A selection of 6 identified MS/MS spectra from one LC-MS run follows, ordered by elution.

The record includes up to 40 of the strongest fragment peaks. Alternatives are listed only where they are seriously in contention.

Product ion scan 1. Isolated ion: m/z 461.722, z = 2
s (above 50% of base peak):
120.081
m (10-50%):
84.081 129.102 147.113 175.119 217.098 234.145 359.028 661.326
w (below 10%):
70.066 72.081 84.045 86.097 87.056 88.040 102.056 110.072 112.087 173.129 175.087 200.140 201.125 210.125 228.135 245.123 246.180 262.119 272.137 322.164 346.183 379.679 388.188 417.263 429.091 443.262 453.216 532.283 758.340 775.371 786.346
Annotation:
ion	m/z
imm(E-H2O)	84.045
imm(K-NH3)	84.081
imm(N)	87.056
imm(D)	88.040
imm(E)	102.056
imm(R-NH3)	112.087
imm(F)	120.081
y1	175.119
b2	262.119
y5-H2O^2	322.164
y6-NH3^2	379.679
y6^2	388.188
y4	532.283
y5	661.326
y6-NH3	758.340
y6	775.371
Candidate sequences:
  FNEDNKR | near certain
Modified residues: none
Intensity explained: 59%
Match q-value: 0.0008
Neutral mass: 921.429 Da
Residues whose order the peaks leave open: D4-K6

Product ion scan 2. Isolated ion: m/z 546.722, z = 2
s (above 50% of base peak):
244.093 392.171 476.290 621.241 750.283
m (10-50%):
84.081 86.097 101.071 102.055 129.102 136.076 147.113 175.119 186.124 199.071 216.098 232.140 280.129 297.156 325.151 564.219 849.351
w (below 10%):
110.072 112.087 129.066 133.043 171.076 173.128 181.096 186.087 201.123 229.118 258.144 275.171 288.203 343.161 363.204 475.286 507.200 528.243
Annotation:
ion	m/z
a1	102.055
imm(R-NH3)	112.087
imm(C(cam))	133.043
y1	175.119
internal VE-CO	201.123
a2	216.098
internal VE	229.118
y2	232.140
b2	244.093
b3-H2O	325.151
b3	343.161
y3	392.171
y4	507.200
y5	564.219
y6	621.241
y7	750.283
y8	849.351
Candidate sequences:
  ENVEGGDC[Carbamidomethyl]GR | near certain
Modified residues: carbamidomethylation on C8
Intensity explained: 59%
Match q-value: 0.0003
Neutral mass: 1091.429 Da
Residues whose order the peaks leave open: E1-N2

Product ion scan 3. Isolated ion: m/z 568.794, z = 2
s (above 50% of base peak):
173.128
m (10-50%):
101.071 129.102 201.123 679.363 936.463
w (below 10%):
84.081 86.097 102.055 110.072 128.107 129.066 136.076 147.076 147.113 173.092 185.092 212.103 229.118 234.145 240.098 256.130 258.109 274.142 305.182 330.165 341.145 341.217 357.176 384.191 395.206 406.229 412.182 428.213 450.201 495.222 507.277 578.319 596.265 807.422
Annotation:
ion	m/z
imm(K-NH3)	84.081
imm(Q)	101.071
imm(E)	102.055
y1-H2O	129.102
y1	147.113
internal TA	173.092
a2	173.128
b2	201.123
internal VE	229.118
y2	234.145
internal EQ-H2O	240.098
internal TAT-H2O	256.130
internal EQ	258.109
internal TAT	274.142
y3	305.182
b3	330.165
internal VEQ	357.176
y8-H2O^2	395.206
y4	406.229
y5	507.277
y6	578.319
y7	679.363
y8	807.422
y9	936.463
Candidate sequences:
  TVEQTATTASK | near certain
Modified residues: none
Intensity explained: 85%
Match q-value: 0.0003
Neutral mass: 1135.573 Da
Residues whose order the peaks leave open: T1-V2

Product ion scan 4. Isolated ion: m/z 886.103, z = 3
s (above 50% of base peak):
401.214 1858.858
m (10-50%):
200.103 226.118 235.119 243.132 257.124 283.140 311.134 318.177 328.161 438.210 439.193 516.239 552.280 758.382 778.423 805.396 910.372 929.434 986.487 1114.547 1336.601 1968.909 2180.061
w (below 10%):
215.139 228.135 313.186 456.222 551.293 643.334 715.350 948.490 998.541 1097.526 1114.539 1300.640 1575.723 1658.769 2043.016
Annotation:
ion	m/z
a2	215.139
b2	243.132
y3	401.214
y4	516.239
internal PHHTAV	643.334
b6	715.350
y6	758.382
y22^3	805.396
y8	986.487
b9	998.541
y9-NH3	1097.526
y9	1114.547
y11	1300.640
y15	1658.769
y19	2043.016
y20	2180.061
Candidate sequences:
  IEPHHTAVLGEGDSVQVENKDPER | very likely
Modified residues: none
Intensity explained: 39%
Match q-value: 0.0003
Protein match: Pirin (PIR, A0A8C0YXE9)
Species: Canis lupus
Neutral mass: 2655.287 Da
Residues whose order the peaks leave open: I1-E2, P3-H4, A7-L9, G10-D13, S14-V15, V17-E18, N19-K20, P22-R24

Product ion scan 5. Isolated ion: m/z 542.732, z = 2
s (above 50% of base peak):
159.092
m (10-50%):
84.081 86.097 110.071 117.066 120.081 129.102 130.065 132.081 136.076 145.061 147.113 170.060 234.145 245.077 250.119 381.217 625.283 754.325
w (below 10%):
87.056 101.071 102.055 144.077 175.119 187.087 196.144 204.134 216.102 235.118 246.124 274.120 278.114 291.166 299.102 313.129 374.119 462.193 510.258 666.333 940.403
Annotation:
ion	m/z
imm(K-NH3)	84.081
imm(E)	102.055
a2	117.066
imm(F)	120.081
y1-H2O	129.102
b2	145.061
y1	147.113
imm(W)	159.092
y2	234.145
internal ED	245.077
internal SW-CO	246.124
internal SW	274.120
b3-H2O	313.129
internal EDE	374.119
y3	381.217
y7-NH3^2	462.193
y4	510.258
y5	625.283
y6	754.325
y7	940.403
Candidate sequences:
  GSWEDEFSK | near certain
Modified residues: none
Intensity explained: 66%
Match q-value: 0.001
Neutral mass: 1083.449 Da
Residues whose order the peaks leave open: G1-S2

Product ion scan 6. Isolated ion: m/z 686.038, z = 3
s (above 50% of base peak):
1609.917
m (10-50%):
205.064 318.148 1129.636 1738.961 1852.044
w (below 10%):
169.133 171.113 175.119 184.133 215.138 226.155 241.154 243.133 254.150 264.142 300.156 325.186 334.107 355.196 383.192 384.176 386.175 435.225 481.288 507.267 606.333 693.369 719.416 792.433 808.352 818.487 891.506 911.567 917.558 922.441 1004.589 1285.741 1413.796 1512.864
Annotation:
ion	m/z
y1	175.119
b2	205.064
internal LE-CO	215.138
internal LE	243.133
b3-CH4SO	254.150
b3	318.148
internal PVQ	325.186
b4-CH4SO	383.192
internal PVQR	481.288
y5	507.267
y6	606.333
internal PVQRPD	693.369
y7	719.416
y8	818.487
y9	917.558
y11	1129.636
y12	1285.741
y13	1413.796
y14	1512.864
y15	1609.917
y16	1738.961
y17	1852.044
Candidate sequences:
  GM[Oxidation]LEPVQRPDVVLVGAGFR | near certain
Modified residues: oxidation on M2
Intensity explained: 81%
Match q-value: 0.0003
Neutral mass: 2055.092 Da
Residues whose order the peaks leave open: G1-M2, P9-D10, G15-F18

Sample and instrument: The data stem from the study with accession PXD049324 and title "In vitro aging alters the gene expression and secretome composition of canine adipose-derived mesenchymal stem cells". This sample is of Canis lupus familiaris origin. 48 h serum-free DMEM conditioned medium; TCA/deoxycholate precipitation, DTT/IAA, trypsin digestion; EASY-nLC 1200 C18 2 h gradient; Q Exactive Plus DDA top-12. Recorded for this sample: strain: adipose-derived mesenchymal stem cells; material: secretome (conditioned culture medium); health: healthy donor; medium: serum-free DMEM low glucose, 48 h; extract: TCA/deoxycholate protein precipitation, trypsin digest. The proteins had been digested by trypsin. These spectra were measured on Q Exactive Plus.